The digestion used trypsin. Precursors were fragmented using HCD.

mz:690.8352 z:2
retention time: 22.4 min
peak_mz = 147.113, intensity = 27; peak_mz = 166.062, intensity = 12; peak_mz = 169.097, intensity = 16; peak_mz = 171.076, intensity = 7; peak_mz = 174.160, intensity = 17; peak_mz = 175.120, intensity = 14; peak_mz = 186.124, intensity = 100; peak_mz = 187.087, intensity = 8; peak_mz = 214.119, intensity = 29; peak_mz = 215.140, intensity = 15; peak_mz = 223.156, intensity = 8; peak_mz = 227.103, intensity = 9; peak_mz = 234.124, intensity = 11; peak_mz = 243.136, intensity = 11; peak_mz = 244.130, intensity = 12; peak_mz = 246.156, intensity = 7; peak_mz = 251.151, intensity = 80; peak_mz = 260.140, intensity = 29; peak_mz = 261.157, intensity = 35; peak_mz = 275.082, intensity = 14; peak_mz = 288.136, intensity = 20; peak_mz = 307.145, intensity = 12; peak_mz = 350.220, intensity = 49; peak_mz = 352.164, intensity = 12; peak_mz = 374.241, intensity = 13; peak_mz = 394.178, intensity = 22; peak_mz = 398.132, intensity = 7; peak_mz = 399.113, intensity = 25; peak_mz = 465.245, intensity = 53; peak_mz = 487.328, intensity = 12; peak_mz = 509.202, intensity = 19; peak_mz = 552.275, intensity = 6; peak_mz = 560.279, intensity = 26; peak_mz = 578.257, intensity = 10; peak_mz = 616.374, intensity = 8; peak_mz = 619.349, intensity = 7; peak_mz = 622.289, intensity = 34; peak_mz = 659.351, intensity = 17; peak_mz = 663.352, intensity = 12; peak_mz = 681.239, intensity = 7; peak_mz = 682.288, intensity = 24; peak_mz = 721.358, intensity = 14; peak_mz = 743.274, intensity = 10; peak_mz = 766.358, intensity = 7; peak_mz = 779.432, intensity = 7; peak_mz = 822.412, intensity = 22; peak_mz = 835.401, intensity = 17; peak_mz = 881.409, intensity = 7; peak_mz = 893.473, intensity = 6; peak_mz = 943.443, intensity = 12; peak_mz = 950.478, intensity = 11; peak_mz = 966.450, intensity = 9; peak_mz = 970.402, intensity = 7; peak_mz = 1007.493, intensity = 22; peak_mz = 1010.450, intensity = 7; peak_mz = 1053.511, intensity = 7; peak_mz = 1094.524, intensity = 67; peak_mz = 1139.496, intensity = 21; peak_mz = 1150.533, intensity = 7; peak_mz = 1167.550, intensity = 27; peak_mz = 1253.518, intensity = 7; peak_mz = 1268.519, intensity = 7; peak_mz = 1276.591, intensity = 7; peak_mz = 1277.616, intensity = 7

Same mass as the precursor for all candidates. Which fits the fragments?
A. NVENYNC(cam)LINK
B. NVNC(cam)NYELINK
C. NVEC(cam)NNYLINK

The answer is B, NVNC(cam)NYELINK. Matched b and y ions: 6 for A, 10 for B and 6 for C.

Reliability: 99%
Peaks accounted for:
mz,ion
186.12,a2
261.16,y2
214.12,b2
1167.55,y9
147.11,y1
374.24,y3
487.33,y4
244.13,y2-NH3
616.37,y5
779.43,y6
1053.51,y8
1150.53,y9-NH3
893.47,y7
Likely also present: QGDDMNVLDSC(cam)K, charge 2, m/z 691.29; its peaks: y2 307.15, y3 394.18, y4 509.20, y5 622.29, y6 721.36, y7 835.40, y11 1253.52